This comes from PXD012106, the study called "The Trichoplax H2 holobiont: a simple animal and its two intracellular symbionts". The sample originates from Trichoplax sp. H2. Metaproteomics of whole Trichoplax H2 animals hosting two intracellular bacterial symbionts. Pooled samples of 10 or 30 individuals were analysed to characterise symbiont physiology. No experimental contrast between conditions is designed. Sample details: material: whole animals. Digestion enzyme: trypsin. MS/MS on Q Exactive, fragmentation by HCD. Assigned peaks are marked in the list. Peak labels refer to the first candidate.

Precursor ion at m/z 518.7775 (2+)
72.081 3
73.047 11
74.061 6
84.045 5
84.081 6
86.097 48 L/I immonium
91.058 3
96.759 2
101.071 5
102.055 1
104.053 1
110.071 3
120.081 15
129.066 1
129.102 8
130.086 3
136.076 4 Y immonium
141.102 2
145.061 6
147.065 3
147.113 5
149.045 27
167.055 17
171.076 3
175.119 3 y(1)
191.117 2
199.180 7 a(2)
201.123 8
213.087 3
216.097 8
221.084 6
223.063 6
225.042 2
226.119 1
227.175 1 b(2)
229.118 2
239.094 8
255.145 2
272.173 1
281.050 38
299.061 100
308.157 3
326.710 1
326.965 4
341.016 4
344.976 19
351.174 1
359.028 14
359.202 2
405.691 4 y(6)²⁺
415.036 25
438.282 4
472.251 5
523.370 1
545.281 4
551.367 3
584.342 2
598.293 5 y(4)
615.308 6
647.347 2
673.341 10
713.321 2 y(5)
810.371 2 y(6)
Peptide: ILPDYPYR
Conf.: 0.90
Modifications: none
Share of listed intensity explained: 15%
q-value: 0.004